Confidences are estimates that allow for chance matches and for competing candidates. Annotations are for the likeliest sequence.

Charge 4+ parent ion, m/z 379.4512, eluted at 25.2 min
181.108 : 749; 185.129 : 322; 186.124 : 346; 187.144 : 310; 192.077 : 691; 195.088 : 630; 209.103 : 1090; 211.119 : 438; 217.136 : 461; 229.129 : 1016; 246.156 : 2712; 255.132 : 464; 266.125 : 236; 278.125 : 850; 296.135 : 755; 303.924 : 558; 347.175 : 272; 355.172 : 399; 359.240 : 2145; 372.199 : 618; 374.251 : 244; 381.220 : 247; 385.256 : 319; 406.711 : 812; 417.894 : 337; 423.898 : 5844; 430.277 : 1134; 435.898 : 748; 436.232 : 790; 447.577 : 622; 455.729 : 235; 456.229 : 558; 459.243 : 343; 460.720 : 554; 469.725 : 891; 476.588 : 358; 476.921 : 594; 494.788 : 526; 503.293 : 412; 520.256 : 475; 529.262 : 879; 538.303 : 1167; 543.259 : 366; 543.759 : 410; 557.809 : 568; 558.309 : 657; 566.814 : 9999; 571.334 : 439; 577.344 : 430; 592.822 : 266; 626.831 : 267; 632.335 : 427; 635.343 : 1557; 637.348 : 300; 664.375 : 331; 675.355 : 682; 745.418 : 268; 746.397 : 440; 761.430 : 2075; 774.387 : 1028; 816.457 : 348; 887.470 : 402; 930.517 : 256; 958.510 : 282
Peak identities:
246.156	y2+
359.240	y3+
430.277	y4+
577.344	y5+
664.375	y6+
761.430	y7+
381.220	y7++
494.788	y9++
538.303	y10++
566.814	y11++
635.343	y12++
423.898	y12+++
447.577	y13+++
476.588	y14+++
469.725	b10++
543.259	b11++
229.129	y2-NH3+
557.809	y11-H2O++
626.831	y12-NH3++
460.720	b10-H2O++
181.108	AH-CO internal
185.129	AI internal
195.088	HG internal
209.103	AH internal
266.125	AHG internal
278.125	SAH-H2O internal
296.135	SAH internal
372.199	GSAR internal
476.921	y14+++ M+1
543.759	b11++ M+1
558.309	y11-H2O++ M+1
Assignment: SSAHGSARPSFAIAR
P(correct): 0.99
Monoisotopic mass: 1513.7750 Da
Mass error: +0.5 ppm
Intensity explained: 72%
Bond coverage: 12 of 14
Source protein: Oxidoreductase-like domain-containing protein (CTHT_0044890, G0S982)
Residues: 19-33
Organism: Chaetomium thermophilum
Measured neutral mass: 1513.776 Da
Residues the ladder does not order: A7-R8, A14-R15

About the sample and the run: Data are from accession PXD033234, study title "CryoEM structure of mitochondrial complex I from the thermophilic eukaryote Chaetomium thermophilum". The specimen is from Thermochaetoides thermophila. Recorded for this sample: material: purified mitochondrial complex I. Protease used: trypsin. Instrument: Orbitrap Fusion Lumos; fragmentation: HCD.